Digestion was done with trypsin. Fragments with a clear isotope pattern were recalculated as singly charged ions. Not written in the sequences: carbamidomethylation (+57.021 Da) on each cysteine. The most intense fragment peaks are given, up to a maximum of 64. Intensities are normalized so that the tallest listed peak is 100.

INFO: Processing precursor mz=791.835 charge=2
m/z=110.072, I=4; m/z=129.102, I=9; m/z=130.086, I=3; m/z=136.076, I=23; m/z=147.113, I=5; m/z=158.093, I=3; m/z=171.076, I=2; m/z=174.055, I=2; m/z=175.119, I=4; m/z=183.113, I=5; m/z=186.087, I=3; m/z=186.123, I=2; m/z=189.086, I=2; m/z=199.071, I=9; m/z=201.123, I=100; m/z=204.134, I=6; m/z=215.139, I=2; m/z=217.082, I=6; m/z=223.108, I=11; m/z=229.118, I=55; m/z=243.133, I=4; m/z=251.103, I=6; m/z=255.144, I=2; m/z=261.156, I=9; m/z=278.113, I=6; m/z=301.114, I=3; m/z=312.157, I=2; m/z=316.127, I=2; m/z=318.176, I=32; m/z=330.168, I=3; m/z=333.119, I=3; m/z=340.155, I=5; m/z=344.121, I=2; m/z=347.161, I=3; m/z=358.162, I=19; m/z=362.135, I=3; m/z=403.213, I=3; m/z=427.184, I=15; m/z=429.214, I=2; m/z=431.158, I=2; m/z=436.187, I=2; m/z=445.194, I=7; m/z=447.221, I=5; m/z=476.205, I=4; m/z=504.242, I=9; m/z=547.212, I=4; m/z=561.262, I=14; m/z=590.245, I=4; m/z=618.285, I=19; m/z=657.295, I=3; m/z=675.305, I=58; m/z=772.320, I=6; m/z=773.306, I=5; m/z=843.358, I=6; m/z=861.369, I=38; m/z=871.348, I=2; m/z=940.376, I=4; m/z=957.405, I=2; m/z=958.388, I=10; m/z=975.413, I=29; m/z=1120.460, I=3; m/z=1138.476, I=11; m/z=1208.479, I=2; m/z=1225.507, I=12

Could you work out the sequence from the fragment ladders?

Precursor m/z 791.835 at 2+ works out to 1581.655 Da neutral mass.

With water plus a proton (19.018) as the starting point, the y ladder from the C-terminus reads:
y1 147.113: +128.095 = K
y2 204.134: +57.021 = G
y3 261.156: +57.022 = G
y4 318.176: +57.020 = G
y5 447.221: +129.045 = E
y6 504.242: +57.021 = G
y7 561.262: +57.020 = G
y8 618.285: +57.023 = G
y9 675.305: +57.020 = G
y? 861.369: +186.064 = a mass that would fit W, or A + D, or E + G
y? 975.413: +114.044 = N
y? 1138.476: +163.063 = Y
y? 1225.507: +87.031 = S
Taking the last y ion from MH+ leaves 357.16 = a gap, left open

b fragments, read from the N-terminus, starting with one proton (1.007):
b2 229.118: +228.111 = a mass that would fit D + L/I, or E + V, or M + P
b3 358.162: +129.044 = E
b4 445.194: +87.032 = S

Together the steps give [gap 228.111]ESYN[gap 186.064]GGGGEGGGK, with each open stretch written as its mass.

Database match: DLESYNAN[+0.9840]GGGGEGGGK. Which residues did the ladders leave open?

The gap of 228.111 is DL, calculated 228.111.
The gap of 186.064 is AN[+0.9840], calculated 186.064.
The whole peptide comes to 1581.654 Da, against 1581.655 measured.

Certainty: 0.98
Assignments: 129.10 (y1-H2O), 130.09 (y1-NH3), 136.08 (Imm-Y), 147.11 (y1), 158.09 (internal-NA-CO), 186.09 (internal-NA), 186.12 (y2-H2O), 189.09 (internal-ES-CO), 199.07 (internal-ES-H2O), 201.12 (a2), 204.13 (y2), 215.14 (internal-LE-CO), 217.08 (internal-ES), 223.11 (internal-SY-CO), 229.12 (b2), 243.13 (internal-LE), 251.10 (internal-SY), 261.16 (y3), 278.11 (internal-YN), 301.11 (internal-NAN[+0.9840]), 318.18 (y4), 330.17 (a3), 358.16 (b3), 427.18 (b4-H2O), 429.21 (y5-H2O), 445.19 (b4), 447.22 (y5), 504.24 (y6), 561.26 (y7), 590.25 (b5-H2O), 618.29 (y8), 657.30 (y9-H2O), 675.31 (y9), 772.32 (y10-H2O), 773.31 (y10-NH3), 843.36 (y11-H2O), 861.37 (y11), 957.41 (y12-H2O), 958.39 (y12-NH3), 975.41 (y12), 1120.46 (y13-H2O), 1138.48 (y13), 1208.48 (y14-NH3), 1225.51 (y14)